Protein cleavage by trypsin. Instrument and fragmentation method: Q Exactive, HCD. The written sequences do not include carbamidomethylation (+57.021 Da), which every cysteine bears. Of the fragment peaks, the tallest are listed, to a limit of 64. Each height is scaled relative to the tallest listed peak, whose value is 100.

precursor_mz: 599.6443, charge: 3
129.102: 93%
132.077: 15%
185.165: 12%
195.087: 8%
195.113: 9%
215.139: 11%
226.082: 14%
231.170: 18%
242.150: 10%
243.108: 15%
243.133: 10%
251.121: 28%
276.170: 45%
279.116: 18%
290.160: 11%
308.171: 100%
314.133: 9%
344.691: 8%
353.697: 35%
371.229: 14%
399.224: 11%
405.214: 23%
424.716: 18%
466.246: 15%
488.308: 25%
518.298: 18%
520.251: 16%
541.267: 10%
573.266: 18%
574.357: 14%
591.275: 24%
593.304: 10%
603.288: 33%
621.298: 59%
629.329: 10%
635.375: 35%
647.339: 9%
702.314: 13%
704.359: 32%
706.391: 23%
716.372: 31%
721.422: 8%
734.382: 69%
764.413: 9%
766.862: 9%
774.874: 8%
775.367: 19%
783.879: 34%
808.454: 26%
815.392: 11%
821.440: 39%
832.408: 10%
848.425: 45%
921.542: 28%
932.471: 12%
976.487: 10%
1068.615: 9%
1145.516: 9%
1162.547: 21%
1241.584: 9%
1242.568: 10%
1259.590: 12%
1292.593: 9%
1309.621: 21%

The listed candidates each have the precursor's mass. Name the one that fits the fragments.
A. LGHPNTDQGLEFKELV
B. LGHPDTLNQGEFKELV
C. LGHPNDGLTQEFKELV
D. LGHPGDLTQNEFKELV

B fits best. Matched fragment ions of the b and y series: 8 for A, 15 for B, 8 for C and 8 for D.

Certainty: 0.99
Peak assignments: int(GH) = 195.087, int(TL) = 215.139, y(2) = 231.170, int(NQ) = 243.108, int(EL) = 243.133, int(FK) = 276.170, b(3)-H2O = 290.160, b(3) = 308.171, int(PDT) = 314.133, int(KEL) = 371.229, int(EFK) = 405.214, b(8)++ = 424.716, y(8)-H2O++ = 466.246, y(4) = 488.308, int(FKEL) = 518.298, b(5) = 520.251, b(11)-NH3++ = 573.266, a(6) = 593.304, b(6)-H2O = 603.288, b(6) = 621.298, y(5) = 635.375, a(7) = 706.391, b(7)-H2O = 716.372, b(7) = 734.382, y(6) = 764.413, b(14)-H2O++ = 774.874, b(14)-NH3++ = 775.367, b(14)++ = 783.879, y(7) = 821.440, b(8) = 848.425, y(8)-NH3 = 932.471, b(9) = 976.487, b(11)-NH3 = 1145.516, b(11) = 1162.547, b(12)-NH3 = 1292.593, b(12) = 1309.621